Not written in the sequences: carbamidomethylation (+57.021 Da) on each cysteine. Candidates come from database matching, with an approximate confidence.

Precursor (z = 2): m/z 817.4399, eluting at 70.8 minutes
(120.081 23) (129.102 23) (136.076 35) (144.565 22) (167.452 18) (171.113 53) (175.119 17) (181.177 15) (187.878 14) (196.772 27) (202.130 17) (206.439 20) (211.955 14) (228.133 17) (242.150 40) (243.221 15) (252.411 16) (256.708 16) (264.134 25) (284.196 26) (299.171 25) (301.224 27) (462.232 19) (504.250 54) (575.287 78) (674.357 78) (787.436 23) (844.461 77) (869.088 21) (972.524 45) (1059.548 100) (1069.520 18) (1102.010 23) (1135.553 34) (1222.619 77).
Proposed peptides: {"LGLQYSQGIVAGSNAR": "confident, 99%"}
Molecular formula: C70H116N22O23 | Calculated monoisotopic mass: 1632.8584 Da | Share of listed intensity explained: 66% | Bonds covered: 11 of 15 | Observed mass: 1632.865 Da
Peak assignments: {"175.119": "y1", "504.250": "y5", "575.287": "y6", "674.357": "y7", "787.436": "y8", "844.461": "y9", "972.524": "y10", "1059.548": "y11", "1222.619": "y12", "171.113": "b2", "284.196": "b3", "228.133": "int(VAG)", "242.150": "int(LQ)", "299.171": "int(GLQ)", "462.232": "int(GLQY)", "136.076": "immonium Y"}

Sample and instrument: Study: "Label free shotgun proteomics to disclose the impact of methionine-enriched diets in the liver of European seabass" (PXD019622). Taxonomy: Dicentrarchus labrax. Sample conditions: material: liver; time: 85 days of feeding. Cleaved with trypsin. Analysis was carried out on Q Exactive.